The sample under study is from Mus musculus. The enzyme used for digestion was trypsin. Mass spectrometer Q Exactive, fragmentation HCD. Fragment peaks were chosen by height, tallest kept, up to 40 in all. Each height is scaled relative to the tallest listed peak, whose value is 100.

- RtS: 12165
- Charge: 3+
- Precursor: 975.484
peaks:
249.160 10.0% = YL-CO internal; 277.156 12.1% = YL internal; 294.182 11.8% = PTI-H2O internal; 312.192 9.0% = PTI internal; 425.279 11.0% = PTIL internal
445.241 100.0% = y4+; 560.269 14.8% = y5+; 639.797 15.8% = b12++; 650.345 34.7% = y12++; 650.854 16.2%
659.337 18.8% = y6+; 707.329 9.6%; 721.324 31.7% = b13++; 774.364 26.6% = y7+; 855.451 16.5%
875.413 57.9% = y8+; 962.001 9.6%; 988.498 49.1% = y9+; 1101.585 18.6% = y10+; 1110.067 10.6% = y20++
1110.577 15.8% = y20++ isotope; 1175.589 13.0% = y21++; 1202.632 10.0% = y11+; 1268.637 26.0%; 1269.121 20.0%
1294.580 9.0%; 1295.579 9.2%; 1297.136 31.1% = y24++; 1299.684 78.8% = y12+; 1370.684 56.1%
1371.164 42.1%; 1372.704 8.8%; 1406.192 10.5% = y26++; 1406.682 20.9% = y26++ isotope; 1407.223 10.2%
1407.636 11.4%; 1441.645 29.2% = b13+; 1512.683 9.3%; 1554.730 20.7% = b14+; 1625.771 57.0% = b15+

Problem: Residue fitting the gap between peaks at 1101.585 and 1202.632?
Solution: The match is threonine (T): gap 101.047, residue mass 101.048.

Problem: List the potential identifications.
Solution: IAFGGEMDEATRYLAPTILTDVDPNSK (confidence 0.99)